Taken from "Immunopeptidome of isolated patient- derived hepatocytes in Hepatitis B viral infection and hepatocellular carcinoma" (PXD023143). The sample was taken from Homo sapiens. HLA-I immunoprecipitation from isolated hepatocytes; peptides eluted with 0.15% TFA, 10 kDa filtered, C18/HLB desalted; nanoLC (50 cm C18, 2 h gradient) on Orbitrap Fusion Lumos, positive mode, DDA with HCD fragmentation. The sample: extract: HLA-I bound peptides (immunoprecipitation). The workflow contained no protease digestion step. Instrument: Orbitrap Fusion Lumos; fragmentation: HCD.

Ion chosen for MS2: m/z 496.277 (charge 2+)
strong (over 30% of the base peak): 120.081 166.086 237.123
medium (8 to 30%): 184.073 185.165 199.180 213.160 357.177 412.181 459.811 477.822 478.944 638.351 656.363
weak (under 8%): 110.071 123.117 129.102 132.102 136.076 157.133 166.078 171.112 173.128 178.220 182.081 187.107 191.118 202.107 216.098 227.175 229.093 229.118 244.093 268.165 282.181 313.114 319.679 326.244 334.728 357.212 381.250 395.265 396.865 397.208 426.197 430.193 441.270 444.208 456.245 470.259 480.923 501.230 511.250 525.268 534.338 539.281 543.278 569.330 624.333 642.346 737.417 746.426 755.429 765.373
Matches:
1. VIIDQSVAF (99%)
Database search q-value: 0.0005
Protein: Phospholipase D1 (PLD1, Q13393)
Position in protein: 468-476
Taxon: Homo sapiens
Residues whose order the peaks leave open: V1-I2
Peak labels:
- y1+, 166.086
- y2+, 237.123
- b2+, 213.160
- b3+, 326.244
- b4+, 441.270
- b5+, 569.330
- b6+, 656.363
- b7+, 755.429
- b6-H2O+, 638.351
- b7-H2O+, 737.417
- a2+, 185.165
- VA internal, 171.112
- SV internal, 187.107
- II-CO internal, 199.180
- QS internal, 216.098
- II internal, 227.175
- ID internal, 229.118
- DQ internal, 244.093
- IDQ internal, 357.177
- DQSV internal, 430.193
- IDQS internal, 444.208
- IIDQ internal, 470.259
- Imm-F, 120.081